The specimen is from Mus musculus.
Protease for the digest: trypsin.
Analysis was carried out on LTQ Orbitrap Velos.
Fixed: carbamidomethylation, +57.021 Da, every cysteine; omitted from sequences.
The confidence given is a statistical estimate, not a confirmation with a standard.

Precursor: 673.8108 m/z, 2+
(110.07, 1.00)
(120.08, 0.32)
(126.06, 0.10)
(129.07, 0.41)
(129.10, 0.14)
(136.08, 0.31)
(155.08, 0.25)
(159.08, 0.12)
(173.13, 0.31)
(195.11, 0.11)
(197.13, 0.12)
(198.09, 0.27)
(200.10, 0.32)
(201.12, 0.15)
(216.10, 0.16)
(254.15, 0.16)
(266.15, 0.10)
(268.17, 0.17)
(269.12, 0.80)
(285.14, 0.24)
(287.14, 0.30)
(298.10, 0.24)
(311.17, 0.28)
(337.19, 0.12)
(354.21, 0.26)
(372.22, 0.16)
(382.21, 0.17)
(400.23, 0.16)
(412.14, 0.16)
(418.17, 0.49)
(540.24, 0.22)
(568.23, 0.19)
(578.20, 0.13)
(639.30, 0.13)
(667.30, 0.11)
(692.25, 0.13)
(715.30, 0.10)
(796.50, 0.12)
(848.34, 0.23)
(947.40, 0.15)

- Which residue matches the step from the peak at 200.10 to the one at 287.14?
  The difference is 87.04, which corresponds to serine (S), residue mass 87.03.

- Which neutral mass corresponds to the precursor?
  Taking the proton mass 1.00728 off the m/z and then multiplying by 2 gives 1345.607 Da.

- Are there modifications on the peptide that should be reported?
  None.

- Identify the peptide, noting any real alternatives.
  AGASIVGVNCHFD (99%)

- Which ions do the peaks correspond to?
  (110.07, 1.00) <imm(H)>
(120.08, 0.32) <imm(F)>
(126.06, 0.10) <?>
(129.07, 0.41) <b2>
(129.10, 0.14) <?>
(136.08, 0.31) <?>
(155.08, 0.25) <?>
(159.08, 0.12) <internal-AS>
(173.13, 0.31) <internal-SI-28>
(195.11, 0.11) <?>
(197.13, 0.12) <?>
(198.09, 0.27) <internal-GAS-18>
(200.10, 0.32) <b3>
(201.12, 0.15) <internal-SI>
(216.10, 0.16) <internal-GAS>
(254.15, 0.16) <?>
(266.15, 0.10) <?>
(268.17, 0.17) <?>
(269.12, 0.80) <b4-18>
(285.14, 0.24) <internal-HF>
(287.14, 0.30) <b4>
(298.10, 0.24) <internal-CH>
(311.17, 0.28) <?>
(337.19, 0.12) <?>
(354.21, 0.26) <?>
(372.22, 0.16) <?>
(382.21, 0.17) <b5-18>
(400.23, 0.16) <?>
(412.14, 0.16) <internal-NCH>
(418.17, 0.49) <y3>
(540.24, 0.22) <?>
(568.23, 0.19) <?>
(578.20, 0.13) <y4>
(639.30, 0.13) <?>
(667.30, 0.11) <?>
(692.25, 0.13) <y5>
(715.30, 0.10) <?>
(796.50, 0.12) <?>
(848.34, 0.23) <y7>
(947.40, 0.15) <y8>